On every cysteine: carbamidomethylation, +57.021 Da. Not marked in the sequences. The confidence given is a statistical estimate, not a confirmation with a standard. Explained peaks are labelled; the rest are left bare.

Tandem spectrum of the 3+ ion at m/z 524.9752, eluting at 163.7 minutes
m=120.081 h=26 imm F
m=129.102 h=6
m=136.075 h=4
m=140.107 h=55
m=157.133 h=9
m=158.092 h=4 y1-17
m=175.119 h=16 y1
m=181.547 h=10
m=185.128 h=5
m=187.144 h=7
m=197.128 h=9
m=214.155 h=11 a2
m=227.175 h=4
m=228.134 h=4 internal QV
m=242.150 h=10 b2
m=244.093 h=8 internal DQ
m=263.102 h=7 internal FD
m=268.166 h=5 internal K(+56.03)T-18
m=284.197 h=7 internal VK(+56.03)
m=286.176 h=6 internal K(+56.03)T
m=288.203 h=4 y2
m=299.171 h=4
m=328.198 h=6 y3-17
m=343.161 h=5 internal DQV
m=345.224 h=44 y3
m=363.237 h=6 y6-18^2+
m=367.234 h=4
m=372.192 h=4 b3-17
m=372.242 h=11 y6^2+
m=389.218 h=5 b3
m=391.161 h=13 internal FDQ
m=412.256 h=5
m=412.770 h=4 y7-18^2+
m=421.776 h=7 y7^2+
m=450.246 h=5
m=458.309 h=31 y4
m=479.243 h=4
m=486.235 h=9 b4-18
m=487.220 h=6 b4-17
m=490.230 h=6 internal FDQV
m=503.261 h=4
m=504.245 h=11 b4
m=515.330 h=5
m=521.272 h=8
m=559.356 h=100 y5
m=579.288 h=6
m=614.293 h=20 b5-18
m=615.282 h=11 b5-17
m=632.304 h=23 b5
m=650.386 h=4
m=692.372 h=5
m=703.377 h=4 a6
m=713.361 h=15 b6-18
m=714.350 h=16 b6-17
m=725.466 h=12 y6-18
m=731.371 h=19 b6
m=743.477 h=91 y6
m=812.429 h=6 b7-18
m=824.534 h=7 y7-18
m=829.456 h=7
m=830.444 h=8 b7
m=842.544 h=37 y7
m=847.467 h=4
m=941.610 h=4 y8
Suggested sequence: QLFDQVVK(+56.03)TIGLR
Certainty: high, 90%
Elemental formula: C72H121N19O20
Mass error: +0.2 ppm
Matched intensity: 79%
Bonds covered: 11 of 12
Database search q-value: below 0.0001
Observed mass: 1571.904 Da
Stretches of unproven order: Q1-L2

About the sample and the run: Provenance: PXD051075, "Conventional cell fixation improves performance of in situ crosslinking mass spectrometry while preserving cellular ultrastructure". The study's record names Escherichia coli and Homo sapiens. Experimental condition: strain: A549; material: cells; treatment: 4% formaldehyde fixation; dose: 1 mM labeling reagent; time: 30 min labeling; medium: Ham's F-12K with 10% FBS. Proteins were subjected to digestion with trypsin. Acquisition details: instrument Orbitrap Eclipse, fragmentation HCD.